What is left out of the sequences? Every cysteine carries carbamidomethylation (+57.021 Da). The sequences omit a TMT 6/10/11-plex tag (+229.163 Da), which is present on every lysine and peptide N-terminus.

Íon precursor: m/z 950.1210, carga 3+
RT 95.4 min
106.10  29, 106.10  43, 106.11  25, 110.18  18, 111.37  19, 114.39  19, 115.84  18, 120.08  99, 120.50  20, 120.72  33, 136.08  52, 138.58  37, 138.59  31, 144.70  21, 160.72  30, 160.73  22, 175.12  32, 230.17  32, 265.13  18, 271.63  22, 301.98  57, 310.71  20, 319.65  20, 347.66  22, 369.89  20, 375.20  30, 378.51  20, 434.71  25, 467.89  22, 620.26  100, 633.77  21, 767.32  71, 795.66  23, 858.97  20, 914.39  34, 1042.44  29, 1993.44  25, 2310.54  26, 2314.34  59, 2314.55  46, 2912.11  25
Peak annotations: 120.08 -> imm F | 136.08 -> imm Y | 175.12 -> y1 | 230.17 -> whole tag | 375.20 -> y3 | 620.26 -> b3 | 767.32 -> b4 | 914.39 -> b5 | 1042.44 -> b6
ID: CDDFFQNYELSIIISHFDAER (confidence 0.90)
Formula: C125[13C]4H187N30[15N]O40S
Precursor mass error: +1.2 ppm
Intensity explained: 36%
Backbone bonds with an ion: 6 of 20
Protein: SUMO-activating enzyme subunit (Uba2, Q7KJV6)
Position in protein: 533-553
Neutral mass: 2847.341 Da
Stretches of unproven order: C1-D3, N7-D18, A19-E20

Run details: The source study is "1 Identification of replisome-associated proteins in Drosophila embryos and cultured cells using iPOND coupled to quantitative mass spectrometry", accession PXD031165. organism=Drosophila melanogaster. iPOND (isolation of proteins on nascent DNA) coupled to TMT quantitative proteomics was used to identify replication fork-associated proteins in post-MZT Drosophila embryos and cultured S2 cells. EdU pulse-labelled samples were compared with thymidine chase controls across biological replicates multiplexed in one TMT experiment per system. Sample details: material: whole embryos; time: 3-5 h after egg laying (post-MZT); extract: iPOND streptavidin pull-down of EdU-labelled nascent chromatin; multiplexed conditions: EdU pulse and thymidine chase replicates. The digest was prepared with trypsin. Precursors were fragmented using HCD.